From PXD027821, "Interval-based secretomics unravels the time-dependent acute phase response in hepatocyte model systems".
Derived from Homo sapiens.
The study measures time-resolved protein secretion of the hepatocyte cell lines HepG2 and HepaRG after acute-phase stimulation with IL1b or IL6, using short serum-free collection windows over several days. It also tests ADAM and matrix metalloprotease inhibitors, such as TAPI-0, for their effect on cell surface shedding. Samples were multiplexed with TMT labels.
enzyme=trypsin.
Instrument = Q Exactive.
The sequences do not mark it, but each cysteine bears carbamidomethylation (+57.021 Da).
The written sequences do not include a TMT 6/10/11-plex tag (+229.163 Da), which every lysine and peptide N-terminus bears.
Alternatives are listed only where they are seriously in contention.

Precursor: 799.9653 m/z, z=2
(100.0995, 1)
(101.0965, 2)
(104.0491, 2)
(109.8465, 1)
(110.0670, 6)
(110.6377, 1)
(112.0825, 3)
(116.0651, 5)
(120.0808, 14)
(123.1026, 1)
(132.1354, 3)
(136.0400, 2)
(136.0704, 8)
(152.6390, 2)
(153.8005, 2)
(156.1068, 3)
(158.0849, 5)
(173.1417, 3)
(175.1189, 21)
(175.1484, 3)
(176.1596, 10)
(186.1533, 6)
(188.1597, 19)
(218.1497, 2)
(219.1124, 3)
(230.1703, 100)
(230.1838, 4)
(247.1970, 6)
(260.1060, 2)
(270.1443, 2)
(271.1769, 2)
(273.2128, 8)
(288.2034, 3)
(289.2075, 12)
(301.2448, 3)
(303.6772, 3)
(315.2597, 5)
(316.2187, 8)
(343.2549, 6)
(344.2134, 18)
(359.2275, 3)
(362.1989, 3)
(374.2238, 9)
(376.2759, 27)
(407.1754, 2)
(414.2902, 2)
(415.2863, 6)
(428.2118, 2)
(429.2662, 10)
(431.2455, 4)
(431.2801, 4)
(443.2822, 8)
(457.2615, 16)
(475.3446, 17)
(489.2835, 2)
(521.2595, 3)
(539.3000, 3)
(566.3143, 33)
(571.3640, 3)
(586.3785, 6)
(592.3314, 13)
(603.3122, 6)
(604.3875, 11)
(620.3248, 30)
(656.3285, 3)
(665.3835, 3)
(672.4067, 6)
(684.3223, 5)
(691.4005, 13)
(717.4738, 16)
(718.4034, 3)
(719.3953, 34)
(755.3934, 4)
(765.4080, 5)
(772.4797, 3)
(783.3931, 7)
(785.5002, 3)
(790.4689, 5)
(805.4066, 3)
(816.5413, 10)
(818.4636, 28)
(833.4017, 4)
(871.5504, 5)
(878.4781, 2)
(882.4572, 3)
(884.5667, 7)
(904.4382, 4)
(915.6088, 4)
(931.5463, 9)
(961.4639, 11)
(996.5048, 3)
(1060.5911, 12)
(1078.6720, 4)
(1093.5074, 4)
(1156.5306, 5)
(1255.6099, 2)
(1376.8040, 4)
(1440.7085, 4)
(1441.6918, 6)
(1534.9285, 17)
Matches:
* SGM[Oxidation]YVVIEVK - very strong, 99%
Calculated mass: 1597.9155 Da
Explained intensity: 46%
Source protein: Gamma-glutamylcyclotransferase (GGCT, O75223)
Protein positions: 102-111
Order taken from the database: S1-G2
Assignments: 230.1703 intact tag, 289.2075 a1, 374.2238 b2, 376.2759 y1, 457.2615 b3-CH4SO, 475.3446 y2, 521.2595 b3, 586.3785 y3-H2O, 604.3875 y3, 620.3248 b4-CH4SO, 656.3285 a4, 684.3223 b4, 717.4738 y4, 719.3953 b5-CH4SO, 755.3934 a5, 783.3931 b5, 816.5413 y5, 818.4636 b6-CH4SO, 882.4572 b6, 915.6088 y6, 931.5463 b7-CH4SO, 1060.5911 b8-CH4SO, 1078.6720 y7